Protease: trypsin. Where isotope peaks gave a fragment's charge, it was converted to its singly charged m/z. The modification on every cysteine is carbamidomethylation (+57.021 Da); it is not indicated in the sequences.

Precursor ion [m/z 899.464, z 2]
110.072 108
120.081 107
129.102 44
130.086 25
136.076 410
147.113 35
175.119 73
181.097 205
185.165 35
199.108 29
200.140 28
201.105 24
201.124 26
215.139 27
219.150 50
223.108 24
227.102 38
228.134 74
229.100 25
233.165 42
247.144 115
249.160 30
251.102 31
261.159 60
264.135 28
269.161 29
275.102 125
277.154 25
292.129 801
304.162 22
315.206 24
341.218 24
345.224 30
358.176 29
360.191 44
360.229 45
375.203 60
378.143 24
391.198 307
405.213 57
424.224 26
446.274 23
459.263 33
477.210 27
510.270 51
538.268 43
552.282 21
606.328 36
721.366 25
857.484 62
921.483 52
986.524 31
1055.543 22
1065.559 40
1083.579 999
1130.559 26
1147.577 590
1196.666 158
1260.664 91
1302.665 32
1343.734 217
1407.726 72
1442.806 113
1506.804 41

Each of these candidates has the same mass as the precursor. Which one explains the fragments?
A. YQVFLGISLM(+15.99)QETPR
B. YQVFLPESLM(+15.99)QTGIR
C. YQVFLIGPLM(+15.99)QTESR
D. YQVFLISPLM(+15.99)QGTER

B
b and y ions that find a matching peak: 8 for A, 12 for B, 8 for C and 10 for D.

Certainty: 99%
Labelled peaks: [(1083.58, "y10-CH4SO"), (292.13, "b2"), (1147.58, "y10"), (136.08, "imm(Y)"), (391.20, "b3"), (1343.73, "y12-CH4SO"), (1196.67, "y11-CH4SO"), (275.10, "b2-NH3"), (247.14, "int VF"), (1442.81, "y13-CH4SO"), (120.08, "imm(F)"), (1260.66, "y11"), (228.13, "int QV"), (175.12, "y1"), (1407.73, "y12"), (857.48, "y8-CH4SO"), (261.16, "int FL"), (375.20, "int QVF"), (921.48, "y8"), (510.27, "a4"), (219.15, "int VF-CO"), (360.23, "int VFL"), (538.27, "b4"), (233.17, "int FL-CO"), (1506.80, "y13"), (227.10, "int PE"), (986.52, "y9-CH4SO"), (345.22, "y3"), (199.11, "int PE-CO"), (264.14, "a2"), (200.14, "int QV-CO"), (1130.56, "y10-NH3"), (201.12, "int SL"), (721.37, "y6"), (446.27, "y4")]